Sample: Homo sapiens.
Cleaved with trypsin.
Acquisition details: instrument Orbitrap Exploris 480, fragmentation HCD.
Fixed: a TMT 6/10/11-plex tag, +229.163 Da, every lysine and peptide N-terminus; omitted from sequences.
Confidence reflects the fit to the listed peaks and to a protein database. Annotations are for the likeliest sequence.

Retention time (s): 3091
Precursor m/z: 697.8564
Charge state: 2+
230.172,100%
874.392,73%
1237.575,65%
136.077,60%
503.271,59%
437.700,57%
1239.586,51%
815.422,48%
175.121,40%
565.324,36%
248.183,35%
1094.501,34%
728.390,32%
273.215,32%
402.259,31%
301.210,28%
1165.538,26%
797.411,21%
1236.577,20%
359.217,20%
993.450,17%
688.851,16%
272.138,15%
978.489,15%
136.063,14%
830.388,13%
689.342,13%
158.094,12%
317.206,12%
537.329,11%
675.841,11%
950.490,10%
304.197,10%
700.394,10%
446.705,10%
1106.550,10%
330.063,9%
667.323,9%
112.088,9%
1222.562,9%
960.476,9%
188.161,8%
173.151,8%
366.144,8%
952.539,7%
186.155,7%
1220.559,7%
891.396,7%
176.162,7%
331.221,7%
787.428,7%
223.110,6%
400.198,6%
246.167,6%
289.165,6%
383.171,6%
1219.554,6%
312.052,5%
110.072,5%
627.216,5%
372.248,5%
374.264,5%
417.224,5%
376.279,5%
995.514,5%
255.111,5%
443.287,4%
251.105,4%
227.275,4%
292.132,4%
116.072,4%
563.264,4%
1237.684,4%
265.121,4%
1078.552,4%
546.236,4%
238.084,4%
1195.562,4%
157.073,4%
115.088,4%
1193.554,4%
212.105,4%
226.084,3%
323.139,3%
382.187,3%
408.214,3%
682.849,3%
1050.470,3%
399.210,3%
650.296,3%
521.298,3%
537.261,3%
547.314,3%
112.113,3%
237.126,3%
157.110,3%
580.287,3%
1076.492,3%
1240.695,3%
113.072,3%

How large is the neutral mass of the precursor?
1393.698 Da, obtained as 2 × (m/z − 1.00728).

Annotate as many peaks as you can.
y1 +R 175.12 | y2 +N 289.17 | y3 +Q 417.22 | y4 +Y 580.29 | y5 +S 667.32 | y6 +Y 830.39 | y7 +Y 993.45 | y8 +T 1094.50 | b1 +A 301.21 | b2 +T 402.26 | b3 +Y 565.32 | b4 +Y 728.39 | b5 +S 815.42 | b6 +Y 978.49 | b7 +Q 1106.55 | y1-H2O 157.11 | y1-NH3 158.09 | y2-NH3 272.14 | y3-NH3 400.20 | y4-NH3 563.26 | y5-NH3 650.30 | y8-H2O 1076.49 | b3-H2O 547.31 | b5-H2O 797.41 | b6-H2O 960.48 | a1 273.22 | a2 374.26 | a3 537.33 | a4 700.39 | a5 787.43 | a6 950.49 | a7 1078.55 | p-H2O^2 688.85 | p-NH3^2 689.34 | immonium R-NH3 112.09 | immonium Y 136.08 | cleaved tag 230.17

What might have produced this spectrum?
ATYYSYQNR - 0.99